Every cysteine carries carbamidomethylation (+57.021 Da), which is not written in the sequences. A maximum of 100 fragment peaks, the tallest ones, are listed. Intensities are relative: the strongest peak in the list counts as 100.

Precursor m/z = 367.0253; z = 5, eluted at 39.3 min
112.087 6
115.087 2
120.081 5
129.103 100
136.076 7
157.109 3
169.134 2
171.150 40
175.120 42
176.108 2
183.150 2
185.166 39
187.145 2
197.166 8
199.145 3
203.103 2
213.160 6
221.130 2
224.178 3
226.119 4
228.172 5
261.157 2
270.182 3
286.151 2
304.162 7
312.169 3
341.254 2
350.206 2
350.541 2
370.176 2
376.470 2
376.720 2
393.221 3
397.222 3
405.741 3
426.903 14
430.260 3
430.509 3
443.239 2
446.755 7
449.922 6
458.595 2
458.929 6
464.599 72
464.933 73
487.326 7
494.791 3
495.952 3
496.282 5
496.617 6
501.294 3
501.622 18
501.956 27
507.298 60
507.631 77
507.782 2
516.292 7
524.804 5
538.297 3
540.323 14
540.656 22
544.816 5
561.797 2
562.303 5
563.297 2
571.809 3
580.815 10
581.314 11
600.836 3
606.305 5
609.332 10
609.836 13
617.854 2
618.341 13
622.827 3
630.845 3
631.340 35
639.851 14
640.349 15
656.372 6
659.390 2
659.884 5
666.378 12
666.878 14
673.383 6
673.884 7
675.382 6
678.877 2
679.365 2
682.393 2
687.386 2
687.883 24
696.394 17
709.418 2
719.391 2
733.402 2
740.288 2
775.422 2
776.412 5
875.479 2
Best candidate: LVVKLTERVGLYRER [0.99]
Calculated mass: 1830.0840 Da; Intensity explained: 61%; Backbone bonds with an ion: 11 of 14; Precursor neutral mass: 1830.090 Da
Ion assignments: {"507.63": "y12(3+) M+1", "464.93": "y11(3+) M+1", "464.60": "y11(3+)", "507.30": "y12(3+)", "175.12": "y1", "185.17": "a2", "631.34": "y10-NH3(2+)", "687.88": "y11-NH3(2+)", "540.66": "y13(3+) M+1", "696.39": "y11(2+)", "640.35": "y10(2+) M+1", "639.85": "y10(2+)", "540.32": "y13(3+)", "426.90": "y10(3+)", "581.31": "y9-NH3(2+) M+1", "580.82": "y9-NH3(2+)", "446.76": "y7(2+)", "516.29": "y8-NH3(2+)", "304.16": "y2", "136.08": "imm. Y", "112.09": "imm. R-NH3", "213.16": "b2", "776.41": "y6-NH3", "606.31": "y4-NH3", "562.30": "int(LYRE)", "524.80": "y8(2+)", "630.85": "y10-H2O(2+)", "393.22": "y9(3+)", "397.22": "y6(2+)", "270.18": "int(VGL)", "312.17": "y4(2+)", "157.11": "y1-H2O", "875.48": "y7-NH3", "687.39": "y11-H2O(2+)", "719.39": "y5-NH3", "443.24": "y3-NH3", "286.15": "y2-H2O", "775.42": "y6-H2O", "350.54": "y8(3+) M+1", "350.21": "y8(3+)", "341.25": "int(VKL)"}

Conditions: Taxon: Homo sapiens. The digest was prepared with trypsin. Peptides were fragmented with HCD.